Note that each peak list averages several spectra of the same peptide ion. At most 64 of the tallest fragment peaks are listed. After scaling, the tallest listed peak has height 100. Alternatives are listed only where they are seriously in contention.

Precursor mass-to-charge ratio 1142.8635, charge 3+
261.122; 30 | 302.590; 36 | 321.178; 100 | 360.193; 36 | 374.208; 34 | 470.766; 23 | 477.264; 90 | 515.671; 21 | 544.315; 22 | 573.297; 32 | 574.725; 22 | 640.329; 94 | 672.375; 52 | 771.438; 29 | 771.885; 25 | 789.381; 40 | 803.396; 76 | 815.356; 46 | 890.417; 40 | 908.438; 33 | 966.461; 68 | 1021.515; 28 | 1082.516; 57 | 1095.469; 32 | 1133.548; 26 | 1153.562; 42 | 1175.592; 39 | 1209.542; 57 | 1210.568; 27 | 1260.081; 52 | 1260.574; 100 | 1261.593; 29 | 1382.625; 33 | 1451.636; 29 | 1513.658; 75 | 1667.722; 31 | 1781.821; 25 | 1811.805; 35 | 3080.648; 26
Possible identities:
  YTN(deam)GGLTVTPGIGVQWNSENQNEYYYGVSSK | 0.90
Calculated monoisotopic mass: 3425.5688 Da | Matched intensity: 50% | Bond coverage: 10 of 30 | Order not fixed by the main ion series: Y1-T9, P10-I12, G13-N17, S18-E19, N20-Q21, N22-E23, G27-V28, S29-K31
Identified fragments:
mz,ion
321.178,y3
477.264,y5
640.329,y6
803.396,y7
966.461,y8
1209.542,y10
1451.636,y12
1667.722,y14
1260.081,y22(2+)
908.438,b9
1175.592,b12
789.381,b8-H2O
890.417,b9-H2O
1260.574,y22(2+)+i

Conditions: The sample under study is from Escherichia coli. Fragmentation used: HCD.